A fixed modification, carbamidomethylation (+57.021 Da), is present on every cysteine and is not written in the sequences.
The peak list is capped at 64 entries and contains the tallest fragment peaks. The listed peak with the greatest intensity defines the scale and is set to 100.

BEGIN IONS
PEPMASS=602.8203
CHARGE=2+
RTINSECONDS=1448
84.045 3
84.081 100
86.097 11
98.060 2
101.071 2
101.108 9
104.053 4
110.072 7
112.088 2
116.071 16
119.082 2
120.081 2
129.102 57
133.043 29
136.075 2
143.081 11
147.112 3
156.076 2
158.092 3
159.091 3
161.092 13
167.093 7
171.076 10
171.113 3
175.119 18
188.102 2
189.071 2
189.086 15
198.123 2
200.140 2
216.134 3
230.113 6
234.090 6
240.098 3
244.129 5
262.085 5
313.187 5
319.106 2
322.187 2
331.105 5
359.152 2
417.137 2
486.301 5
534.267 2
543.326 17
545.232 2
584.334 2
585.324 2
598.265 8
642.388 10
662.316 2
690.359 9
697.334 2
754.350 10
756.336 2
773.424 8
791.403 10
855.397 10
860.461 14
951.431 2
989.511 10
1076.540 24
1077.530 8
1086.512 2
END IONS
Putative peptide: KSESMVGPLTR [firm, 99%]
Modifications: none
Formula: C50H89N15O17S
Calculated monoisotopic mass: 1203.6282 Da
Precursor error: -1.8 ppm
Bonds covered: 8 of 10
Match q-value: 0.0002
Protein: Uncharacterized HTH-type transcriptional regulator YciT (yciT, P76034)
Taxon: Escherichia coli
Order taken from the database: P8-T10
Peaks accounted for: 84.045 (Imm-E-18) | 84.081 (Imm-K-17) | 86.097 (Imm-L/I) | 101.108 (a_1) | 104.053 (Imm-M) | 112.088 (Imm-R-17) | 158.092 (y_1-17) | 175.119 (y_1) | 198.123 (b_2-18) | 216.134 (b_2) | 313.187 (y_6-17^2) | 486.301 (y_4) | 543.326 (y_5) | 545.232 (b_5-18) | 642.388 (y_6) | 662.316 (b_6) | 773.424 (y_7) | 860.461 (y_8) | 989.511 (y_9) | 1076.540 (y_10)
Likely also present: STCTGVEM[+15.9949]FR, 2+, precursor 602.26. Ions: 189.086 (b_2) | 322.187 (y_2) | 598.265 (y_4) | 697.334 (y_5) | 754.350 (y_6) | 855.397 (y_7)

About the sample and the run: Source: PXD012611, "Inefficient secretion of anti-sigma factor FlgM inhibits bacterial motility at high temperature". The origin of the sample is Escherichia coli. The sample: run type: fraction series; material: cells; pool: peptides of all growth temperatures (37°C and 42°C); extract: high pH reversed-phase peptide fraction. The sample was digested using trypsin. Acquired on Q Exactive.